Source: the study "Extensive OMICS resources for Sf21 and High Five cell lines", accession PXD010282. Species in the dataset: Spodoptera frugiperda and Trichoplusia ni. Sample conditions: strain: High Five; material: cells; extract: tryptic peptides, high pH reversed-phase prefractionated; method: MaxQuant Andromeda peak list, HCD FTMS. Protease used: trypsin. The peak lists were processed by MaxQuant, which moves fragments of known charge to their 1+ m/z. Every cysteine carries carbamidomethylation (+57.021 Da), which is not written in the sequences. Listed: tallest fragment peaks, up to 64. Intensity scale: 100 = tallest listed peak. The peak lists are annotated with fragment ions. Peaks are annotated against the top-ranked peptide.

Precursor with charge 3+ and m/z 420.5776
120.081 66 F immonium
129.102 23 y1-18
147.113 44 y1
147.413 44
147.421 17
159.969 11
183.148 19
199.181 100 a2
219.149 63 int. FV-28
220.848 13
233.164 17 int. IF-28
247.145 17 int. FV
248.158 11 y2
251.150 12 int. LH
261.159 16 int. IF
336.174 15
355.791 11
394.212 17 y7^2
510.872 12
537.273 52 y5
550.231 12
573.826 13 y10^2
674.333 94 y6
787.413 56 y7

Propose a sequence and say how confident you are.
- IIFVLHSAMTK: 0.99

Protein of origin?
Translin-associated protein X-like (LOC113506944, A0A7E5WZD0, Trichoplusia ni), residues 74 to 84.

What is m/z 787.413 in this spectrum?
The signal at m/z 787.413 corresponds to y7, namely the last 7 residues (LHSAMTK), charge 1+.